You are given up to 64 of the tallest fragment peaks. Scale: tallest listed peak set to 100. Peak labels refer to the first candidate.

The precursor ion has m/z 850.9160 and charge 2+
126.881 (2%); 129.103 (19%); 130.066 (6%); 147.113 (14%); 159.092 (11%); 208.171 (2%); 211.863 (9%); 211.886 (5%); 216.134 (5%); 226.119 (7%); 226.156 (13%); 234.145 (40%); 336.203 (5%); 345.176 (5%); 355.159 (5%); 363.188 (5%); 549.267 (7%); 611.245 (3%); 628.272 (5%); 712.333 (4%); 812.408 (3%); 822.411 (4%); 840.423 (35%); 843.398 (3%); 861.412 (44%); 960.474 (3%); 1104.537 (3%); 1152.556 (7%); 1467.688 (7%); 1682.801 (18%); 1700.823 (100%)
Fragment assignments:
1700.823: p
861.412: y7
234.145: y2
840.423: b8
129.103: y1-18
147.113: y1
226.156: b2
159.092: immonium W
226.119: PQ internal
549.267: y4
1152.556: b11
1467.688: b13
345.176: y3-18
363.188: y3
336.203: b3-18
355.159: PQE internal
216.134: y2-18
628.272: PTNWE internal
822.411: b8-18
1104.537: y10
843.398: y7-18
960.474: y8
Call: KPQENGSVPTNWESK (prob. 0.99)
Chemical formula: C73H113N21O26; Bonds covered: 8 of 14; Source protein: Trehalose-6-phosphate hydrolase (treA, P39795); Organism: Bacillus subtilis; Precursor neutral mass: 1699.817 Da

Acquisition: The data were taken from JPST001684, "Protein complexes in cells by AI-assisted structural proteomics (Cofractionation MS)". In terms of species, the sample is from Bacillus subtilis subsp. subtilis str. 168. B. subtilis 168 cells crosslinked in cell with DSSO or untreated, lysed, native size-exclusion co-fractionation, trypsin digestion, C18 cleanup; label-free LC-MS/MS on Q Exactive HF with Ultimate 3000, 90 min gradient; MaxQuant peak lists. Recorded for this sample: strain: 168. Enzyme used for proteolysis: trypsin.